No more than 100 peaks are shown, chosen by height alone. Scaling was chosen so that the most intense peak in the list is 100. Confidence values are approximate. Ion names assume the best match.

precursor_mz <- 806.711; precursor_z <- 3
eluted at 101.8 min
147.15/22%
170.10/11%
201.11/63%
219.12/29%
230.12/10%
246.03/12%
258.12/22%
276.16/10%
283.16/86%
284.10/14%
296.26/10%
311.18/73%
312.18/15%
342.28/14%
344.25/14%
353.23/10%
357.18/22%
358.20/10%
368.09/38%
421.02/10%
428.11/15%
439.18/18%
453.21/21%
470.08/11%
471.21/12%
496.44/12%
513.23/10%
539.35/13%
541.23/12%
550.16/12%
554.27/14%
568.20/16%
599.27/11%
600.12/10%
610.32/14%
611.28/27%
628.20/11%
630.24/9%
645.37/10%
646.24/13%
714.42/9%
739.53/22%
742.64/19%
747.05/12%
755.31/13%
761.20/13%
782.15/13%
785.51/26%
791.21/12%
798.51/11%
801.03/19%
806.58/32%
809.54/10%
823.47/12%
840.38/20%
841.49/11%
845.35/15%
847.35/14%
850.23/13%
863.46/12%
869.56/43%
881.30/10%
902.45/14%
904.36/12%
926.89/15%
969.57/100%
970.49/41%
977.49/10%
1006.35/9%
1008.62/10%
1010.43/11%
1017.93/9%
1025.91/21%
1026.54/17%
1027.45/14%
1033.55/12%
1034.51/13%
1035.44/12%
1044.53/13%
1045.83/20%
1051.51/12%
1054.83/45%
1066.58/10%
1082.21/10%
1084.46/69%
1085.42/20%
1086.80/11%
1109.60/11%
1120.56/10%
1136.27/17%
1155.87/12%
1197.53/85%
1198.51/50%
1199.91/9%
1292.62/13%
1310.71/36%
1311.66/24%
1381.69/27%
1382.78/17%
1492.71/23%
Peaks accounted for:
147.15 → y1
276.16 → y2
439.18 → y3
554.27 → y4
611.28 → y5
739.53 → y6
840.38 → y7
1084.46 → y9
1197.53 → y10
599.27 → y10²⁺
1310.71 → y11
1381.69 → y12
755.31 → y13²⁺
869.56 → y14²⁺
1054.83 → y18²⁺
1136.27 → y19²⁺
311.18 → b2
368.09 → b3
568.20 → b5
904.36 → b15²⁺
258.12 → y2-H2O
283.16 → a2
453.21 → a4
969.57 → y8 or y16²⁺
801.03 → p-H2O³⁺
841.49 → y7+i
1085.42 → y9+i
1198.51 → y10+i
1311.66 → y11+i
1382.78 → y12+i
Candidate peptides:
  M(ox)YGISLC(nem)QAILDETKGDYEK [confident]
Modified residues: oxidation on M1 and N-ethylmaleimide on C7; Molecular formula: C105H164N24O37S2; Theoretical neutral mass: 2417.1131 Da; Bond coverage: 17 of 19; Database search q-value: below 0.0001; Species: Homo sapiens; Neutral mass: 2417.111 Da; Order not shown by the fragments: I4-S5, D12-E13

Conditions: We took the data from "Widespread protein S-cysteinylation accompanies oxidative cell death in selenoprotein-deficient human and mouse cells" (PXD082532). Organisms in this study: Homo sapiens and Mus musculus. In situ TCA precipitation, lysis with NEM thiol blocking, acetone re-precipitation, in-gel trypsin digestion; C18 nanoLC 130-min gradient, Orbitrap Fusion Lumos with FAIMS (-40/-55/-70 V), DDA with HCD and ion-trap MS2. Experimental condition: extract: in-gel tryptic digest. The protein sample was treated with trypsin for digestion. The instrument was Orbitrap Fusion Lumos, and the fragmentation method was HCD. MS2 resolution: low (0.5 m/z tolerance).